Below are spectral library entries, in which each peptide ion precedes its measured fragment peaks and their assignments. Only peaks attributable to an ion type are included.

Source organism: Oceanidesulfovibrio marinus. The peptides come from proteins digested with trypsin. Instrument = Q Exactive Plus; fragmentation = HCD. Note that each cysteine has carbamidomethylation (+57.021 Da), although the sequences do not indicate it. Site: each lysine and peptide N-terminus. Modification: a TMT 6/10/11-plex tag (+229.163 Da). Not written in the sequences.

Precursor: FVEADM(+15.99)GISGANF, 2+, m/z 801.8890
m=120.081 h=0.71 <imm. F> | m=166.086 h=0.19 <y1+> | m=230.170 h=1.00 <intact tag> | m=263.102 h=0.51 <y2-NH3+> | m=280.129 h=0.50 <y2+> | m=476.307 h=0.22 <b2+> | m=605.348 h=0.33 <b3+> | m=676.387 h=0.19 <b4+>
m=791.412 h=0.54 <b5+> | m=931.469 h=0.23 <b7-CH4SO+> | m=938.447 h=0.25 <b6+> | m=995.469 h=0.77 <b7+> | m=1108.554 h=0.26 <b8+>
How sure: 99%